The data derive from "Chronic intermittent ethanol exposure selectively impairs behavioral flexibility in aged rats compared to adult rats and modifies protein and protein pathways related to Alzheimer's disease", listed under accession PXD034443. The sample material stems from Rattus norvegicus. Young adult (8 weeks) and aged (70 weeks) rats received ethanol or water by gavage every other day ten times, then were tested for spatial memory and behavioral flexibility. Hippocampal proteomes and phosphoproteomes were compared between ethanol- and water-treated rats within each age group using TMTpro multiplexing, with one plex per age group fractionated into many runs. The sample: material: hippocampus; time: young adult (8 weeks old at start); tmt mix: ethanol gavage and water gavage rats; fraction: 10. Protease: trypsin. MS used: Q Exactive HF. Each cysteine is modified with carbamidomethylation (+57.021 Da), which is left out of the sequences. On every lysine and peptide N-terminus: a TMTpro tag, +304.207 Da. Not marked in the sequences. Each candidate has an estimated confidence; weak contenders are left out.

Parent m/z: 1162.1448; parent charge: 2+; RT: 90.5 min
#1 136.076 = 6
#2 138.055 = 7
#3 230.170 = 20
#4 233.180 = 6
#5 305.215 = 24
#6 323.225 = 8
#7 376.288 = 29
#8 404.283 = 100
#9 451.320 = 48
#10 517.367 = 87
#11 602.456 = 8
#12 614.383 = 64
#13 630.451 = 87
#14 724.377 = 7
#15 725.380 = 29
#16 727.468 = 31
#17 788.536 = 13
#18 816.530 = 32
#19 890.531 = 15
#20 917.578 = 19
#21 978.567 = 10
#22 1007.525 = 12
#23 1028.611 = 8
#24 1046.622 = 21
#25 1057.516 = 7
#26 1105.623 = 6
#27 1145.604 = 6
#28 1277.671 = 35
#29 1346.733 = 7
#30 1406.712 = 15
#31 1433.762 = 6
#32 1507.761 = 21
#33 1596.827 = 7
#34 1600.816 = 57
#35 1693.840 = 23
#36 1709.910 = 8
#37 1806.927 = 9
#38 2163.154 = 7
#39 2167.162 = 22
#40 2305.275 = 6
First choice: VIIWTEN(deam)GQSYIYK - 0.90
Modifications: deamidation on N7; Explained intensity: 78%; Protein: WD repeat-containing protein 7 (Wdr7, Q9ERH3); Position in protein: 271-284; Precursor neutral mass: 2322.275 Da
Identified fragments:
b1 404.283
b3 630.451
b2 517.367
y2 614.383
y1 451.320
y8 1277.671
b4 816.530
y3 727.468
a1 376.288
cleaved tag 305.215
y11 1693.840
b6 1046.622
y10 1507.761
b5 917.578
y4 890.531
y9 1406.712
a4 788.536
y12 1806.927
b12 1709.910
a3 602.456
b6-H2O 1028.611
b9 1346.733
b11 1596.827
y6 1105.623
immonium Y 136.076
b10 1433.762